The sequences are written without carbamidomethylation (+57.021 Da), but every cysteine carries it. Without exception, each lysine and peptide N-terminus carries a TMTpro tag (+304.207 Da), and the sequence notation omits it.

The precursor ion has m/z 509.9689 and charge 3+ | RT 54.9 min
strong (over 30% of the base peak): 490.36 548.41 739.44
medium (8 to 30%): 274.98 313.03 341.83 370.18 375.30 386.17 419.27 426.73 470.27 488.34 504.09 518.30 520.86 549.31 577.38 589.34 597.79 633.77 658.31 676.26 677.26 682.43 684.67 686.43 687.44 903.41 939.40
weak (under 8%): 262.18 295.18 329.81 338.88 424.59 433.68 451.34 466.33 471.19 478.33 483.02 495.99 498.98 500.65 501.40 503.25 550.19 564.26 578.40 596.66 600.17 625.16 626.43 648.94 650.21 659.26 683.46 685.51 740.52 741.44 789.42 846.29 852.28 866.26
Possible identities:
- NVASLGGHIISR - confident, 99%
Mods: only the fixed ones | Mass error: -0.3 ppm | Cleavages seen: 10 of 11 | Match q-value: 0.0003 | From protein: Aldehyde oxidase 3 (Aox3, G3X982) | Observed mass: 1526.885 Da
Matched peaks:
- 262.18: y2
- 341.83: y6++
- 370.18: y7++
- 375.30: y3
- 419.27: b1
- 426.73: y8++
- 470.27: y9++ or y4-H2O
- 488.34: y4
- 490.36: a2
- 501.40: b2-NH3
- 504.09: p-H2O+++
- 518.30: b2
- 520.86: b8++
- 577.38: b9++
- 589.34: b3
- 633.77: b10++
- 658.31: b4-H2O
- 659.26: b4-H2O 13C
- 682.43: y6
- 683.46: y6 13C
- 739.44: y7
- 740.52: y7 13C
- 789.42: b5
- 903.41: b7

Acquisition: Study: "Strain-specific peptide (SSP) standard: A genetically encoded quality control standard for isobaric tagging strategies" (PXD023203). Biological source: Mus musculus. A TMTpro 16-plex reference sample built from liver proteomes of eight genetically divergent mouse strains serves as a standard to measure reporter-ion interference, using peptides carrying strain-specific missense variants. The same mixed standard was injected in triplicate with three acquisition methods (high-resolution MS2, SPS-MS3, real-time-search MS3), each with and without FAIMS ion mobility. The sample: material: liver; mixed channels: liver from 8 mouse strains (129S1/SvImJ, A/J, C57BL/6J, CAST/EiJ, NOD/ShiLtJ, NZO/HlLtJ, PWK/PhJ, WSB/EiJ). Proteins were cut into peptides with trypsin. The spectra come from Orbitrap Eclipse, and fragmentation was by CID. Fragment tolerance: 0.5 m/z.